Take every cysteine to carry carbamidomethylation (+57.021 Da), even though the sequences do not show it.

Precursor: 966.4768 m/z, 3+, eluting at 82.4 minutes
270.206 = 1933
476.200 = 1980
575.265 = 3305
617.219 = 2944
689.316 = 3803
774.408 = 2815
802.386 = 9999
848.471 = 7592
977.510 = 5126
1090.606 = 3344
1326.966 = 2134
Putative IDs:
- SHHNVGGLPEDM(+15.99)QFELIEPLNTLYK (good, 90%)
Modified residues: oxidation on M12 | Share of listed intensity explained: 85% | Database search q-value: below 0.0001 | Organism: Streptococcus pneumoniae | Precursor neutral mass: 2896.409 Da
Interpreted peaks:
848.471  y7
977.510  y8
1090.606  y9
476.200  b4
575.265  b5
689.316  b7
802.386  b8
617.219  int PEDM(+15.99)Q

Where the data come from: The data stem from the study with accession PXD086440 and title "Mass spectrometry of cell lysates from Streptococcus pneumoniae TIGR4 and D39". Species in the dataset: Streptococcus pneumoniae TIGR4 and Streptococcus pneumoniae D39. Conditions of this sample: strain: D39; genotype: wild type; material: cell lysate; extract: size-exclusion fractions 4-5, >10 kDa, SDS-PAGE band. Protease: trypsin. Instrument of acquisition: Q Exactive HF.